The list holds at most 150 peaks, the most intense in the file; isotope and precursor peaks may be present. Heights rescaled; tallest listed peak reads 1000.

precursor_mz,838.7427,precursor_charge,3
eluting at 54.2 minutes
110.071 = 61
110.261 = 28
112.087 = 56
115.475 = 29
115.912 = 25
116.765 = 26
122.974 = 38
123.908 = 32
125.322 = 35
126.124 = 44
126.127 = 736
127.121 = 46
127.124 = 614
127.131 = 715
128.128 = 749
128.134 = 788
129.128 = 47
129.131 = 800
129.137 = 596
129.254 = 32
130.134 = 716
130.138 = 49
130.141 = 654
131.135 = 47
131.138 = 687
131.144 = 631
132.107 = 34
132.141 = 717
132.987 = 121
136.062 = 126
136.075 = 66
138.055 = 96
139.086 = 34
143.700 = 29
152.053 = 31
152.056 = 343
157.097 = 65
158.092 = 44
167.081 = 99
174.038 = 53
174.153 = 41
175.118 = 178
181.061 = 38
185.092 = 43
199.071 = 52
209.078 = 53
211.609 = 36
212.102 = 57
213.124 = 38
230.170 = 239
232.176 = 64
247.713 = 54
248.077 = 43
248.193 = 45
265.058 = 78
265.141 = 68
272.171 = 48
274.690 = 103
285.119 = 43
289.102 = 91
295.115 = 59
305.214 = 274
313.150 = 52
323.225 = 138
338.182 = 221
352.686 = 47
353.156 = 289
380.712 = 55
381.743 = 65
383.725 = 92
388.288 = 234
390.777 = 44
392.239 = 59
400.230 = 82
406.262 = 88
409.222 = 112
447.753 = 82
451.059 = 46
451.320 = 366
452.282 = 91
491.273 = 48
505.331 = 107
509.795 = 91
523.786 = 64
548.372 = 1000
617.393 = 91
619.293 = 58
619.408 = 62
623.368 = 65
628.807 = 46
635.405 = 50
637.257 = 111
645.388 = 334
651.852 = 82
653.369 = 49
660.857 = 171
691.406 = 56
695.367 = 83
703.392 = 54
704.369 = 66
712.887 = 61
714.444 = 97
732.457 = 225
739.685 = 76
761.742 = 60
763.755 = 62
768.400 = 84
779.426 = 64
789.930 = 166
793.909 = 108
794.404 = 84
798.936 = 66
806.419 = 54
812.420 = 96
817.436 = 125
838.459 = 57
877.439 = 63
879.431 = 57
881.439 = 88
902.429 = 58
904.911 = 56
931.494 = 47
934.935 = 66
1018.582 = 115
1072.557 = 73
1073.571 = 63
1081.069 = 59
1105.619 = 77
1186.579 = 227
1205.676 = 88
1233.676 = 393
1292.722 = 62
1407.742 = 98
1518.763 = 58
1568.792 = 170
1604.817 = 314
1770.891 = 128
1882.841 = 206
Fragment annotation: y1 451.320, y2 548.372, y2^2 274.690, y4 812.420, b3 691.406, b6 1018.582, b6^2 509.795, b7 1105.619, b8 1233.676, b9^2 660.857, b10 1407.742, b10^2 704.369, b11^2 768.400, y3-H3PO4 617.393, y4-H3PO4 714.444, y5-H3PO4 881.439, b9-H2O^2 651.852, b10-H2O^2 695.367, b11-NH3 1518.763, b12-H3PO4 1604.817, b14-H3PO4^2 934.935, a8 1205.676, Imm-R-NH3 112.087, whole tag 305.214, tag reporter 126.124, tag reporter 126.127, tag reporter 127.121, tag reporter 127.124, tag reporter 127.131, tag reporter 128.128, tag reporter 128.134, tag reporter 129.128, tag reporter 129.131, tag reporter 129.137, tag reporter 130.134, tag reporter 130.138, tag reporter 130.141, tag reporter 131.135, tag reporter 131.138, tag reporter 131.144, tag reporter 132.141
Hits:
1. [TMTpro]-RETVVESQSSQS[Phospho]PS[Phospho]PK[TMTpro], 0.98
Chemical formula: C87[13C]14H172N24[15N]4O41P2; Monoisotopic mass: 2513.2061 Da; Explained intensity: 61%; Source protein: MKIAA3013 protein (Scaf11, Q6ZPE9); Position in protein: 873-888; Species: Mus musculus; Precursor neutral mass: 2513.206 Da; Residues whose order the peaks leave open: R1-T3, V4-E6, P13-S14

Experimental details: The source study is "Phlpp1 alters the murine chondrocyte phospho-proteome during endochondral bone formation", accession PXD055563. The sample is from Mus musculus. Conditions of this sample: material: chondrocytes; extract: phosphopeptide enriched (Fe-NTA); fraction: 12. The protease used was trypsin. The instrument was Orbitrap Fusion Lumos.